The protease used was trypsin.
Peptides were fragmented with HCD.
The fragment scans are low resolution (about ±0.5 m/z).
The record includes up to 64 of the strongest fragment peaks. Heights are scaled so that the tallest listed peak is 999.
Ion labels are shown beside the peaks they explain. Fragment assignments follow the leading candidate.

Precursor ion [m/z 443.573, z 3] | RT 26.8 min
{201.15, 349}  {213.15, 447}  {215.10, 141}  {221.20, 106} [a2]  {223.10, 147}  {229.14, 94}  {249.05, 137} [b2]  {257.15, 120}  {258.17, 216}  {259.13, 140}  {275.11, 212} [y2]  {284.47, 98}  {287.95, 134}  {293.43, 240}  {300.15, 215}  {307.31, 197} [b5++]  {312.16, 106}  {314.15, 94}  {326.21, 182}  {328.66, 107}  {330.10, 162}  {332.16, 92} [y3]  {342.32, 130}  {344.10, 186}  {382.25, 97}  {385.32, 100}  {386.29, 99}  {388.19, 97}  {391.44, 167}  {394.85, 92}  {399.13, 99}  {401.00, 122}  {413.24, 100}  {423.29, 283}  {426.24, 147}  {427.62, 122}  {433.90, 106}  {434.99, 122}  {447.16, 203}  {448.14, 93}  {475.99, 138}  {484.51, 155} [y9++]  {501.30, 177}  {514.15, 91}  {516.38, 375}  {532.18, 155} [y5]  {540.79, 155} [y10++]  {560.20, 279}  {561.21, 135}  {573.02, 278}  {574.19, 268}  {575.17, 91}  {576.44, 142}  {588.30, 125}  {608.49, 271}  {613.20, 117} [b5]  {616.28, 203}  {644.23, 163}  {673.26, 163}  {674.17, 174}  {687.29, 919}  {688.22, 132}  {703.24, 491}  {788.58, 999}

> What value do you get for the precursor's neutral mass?
1327.697 Da, from (m/z − 1.00728) × 3.

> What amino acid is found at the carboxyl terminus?
Lysine, symbol K.

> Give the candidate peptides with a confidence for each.
(pyro)-QHINHALSIGQK
Assignment confidence: 99%

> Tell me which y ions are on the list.
y2, y3, y5, y9 and y10.

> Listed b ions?
b2 and b5.

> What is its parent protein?
Isopentenyl-diphosphate delta-isomerase (fni, P50740), residues 9 to 20.